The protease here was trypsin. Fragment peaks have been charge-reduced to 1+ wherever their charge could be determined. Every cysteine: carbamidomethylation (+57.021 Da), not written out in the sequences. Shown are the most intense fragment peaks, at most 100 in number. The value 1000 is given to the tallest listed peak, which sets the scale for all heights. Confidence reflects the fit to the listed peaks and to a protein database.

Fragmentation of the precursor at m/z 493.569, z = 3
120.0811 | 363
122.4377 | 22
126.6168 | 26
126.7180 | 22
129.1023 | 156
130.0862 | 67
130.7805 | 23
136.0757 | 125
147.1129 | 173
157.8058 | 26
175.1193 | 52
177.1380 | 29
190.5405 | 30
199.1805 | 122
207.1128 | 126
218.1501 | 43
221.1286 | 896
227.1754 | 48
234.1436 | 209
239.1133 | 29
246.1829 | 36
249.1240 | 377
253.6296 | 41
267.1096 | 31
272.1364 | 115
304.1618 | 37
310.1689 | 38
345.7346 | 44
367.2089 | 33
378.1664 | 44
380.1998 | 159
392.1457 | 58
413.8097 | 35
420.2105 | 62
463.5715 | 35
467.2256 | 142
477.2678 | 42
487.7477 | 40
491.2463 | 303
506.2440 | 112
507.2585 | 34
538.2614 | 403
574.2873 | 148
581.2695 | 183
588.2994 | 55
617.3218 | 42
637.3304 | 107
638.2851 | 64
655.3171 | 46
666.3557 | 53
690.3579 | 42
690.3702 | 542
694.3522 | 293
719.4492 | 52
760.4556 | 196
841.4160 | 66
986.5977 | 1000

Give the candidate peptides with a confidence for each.
* VAHGSELFM(+15.99)AADSK [0.99]

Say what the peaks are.
ion	m/z
y1 +K	147.1129
y2 +S	234.1436
y4 +AD	420.2105
y5 +A	491.2463
y6 +M(+15.99)	638.2851
b6	581.2695
b7 +L	694.3522
b8 +F	841.4160
y1-H2O	129.1023
y1-NH3	130.0862
y6-CH4SO	574.2873
a7	666.3557
Imm-F	120.0811

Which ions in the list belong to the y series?
y1, y2, y4, y5 and y6.

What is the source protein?
SFRICE_009738 (SFRICE_009738, A0A2H1VC48, Spodoptera frugiperda), residues 374 to 387 (other genes whose proteins hold it: 2).

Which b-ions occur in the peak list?
b6, b7 and b8.

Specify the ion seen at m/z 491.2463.
m/z 491.2463 represents y5, namely the last 5 residues (AADSK), charge 1+.